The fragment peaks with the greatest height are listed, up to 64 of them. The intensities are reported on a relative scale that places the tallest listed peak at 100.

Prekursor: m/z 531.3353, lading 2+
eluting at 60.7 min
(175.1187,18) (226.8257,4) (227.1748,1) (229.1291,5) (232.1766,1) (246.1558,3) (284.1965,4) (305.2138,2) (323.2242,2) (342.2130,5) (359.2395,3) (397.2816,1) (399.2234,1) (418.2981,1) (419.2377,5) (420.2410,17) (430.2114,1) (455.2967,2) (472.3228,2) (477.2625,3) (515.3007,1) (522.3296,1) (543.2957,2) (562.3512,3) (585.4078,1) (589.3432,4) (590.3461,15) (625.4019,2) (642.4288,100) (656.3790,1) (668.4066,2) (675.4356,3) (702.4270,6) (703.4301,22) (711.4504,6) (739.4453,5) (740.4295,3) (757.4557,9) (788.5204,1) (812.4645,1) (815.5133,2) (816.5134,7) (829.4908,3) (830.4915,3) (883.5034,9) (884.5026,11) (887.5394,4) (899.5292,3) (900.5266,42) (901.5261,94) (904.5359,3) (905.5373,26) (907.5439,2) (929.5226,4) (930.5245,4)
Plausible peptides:
- (+304.21)-N(+0.98)GLLLAR (confidence 99%)
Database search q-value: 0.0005; Order not fixed by the main ion series: none
Ions assigned: {"175.12": "y1", "227.17": "LL internal", "229.13": "y2-NH3", "246.16": "y2", "284.20": "GLL internal", "305.21": "cleaved tag", "342.21": "y3-NH3", "359.24": "y3", "397.28": "GLLL internal", "420.24": "b1", "455.30": "y4-NH3", "472.32": "y4", "477.26": "b2", "522.33": "parent-H2O++", "562.35": "a3", "585.41": "y5", "590.35": "b3", "625.40": "y6-NH3", "642.43": "y6", "675.44": "a4", "703.43": "b4", "788.52": "a5", "816.51": "b5"}

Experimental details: The peptides come from proteins digested with trypsin. The instrument was Orbitrap Fusion Lumos.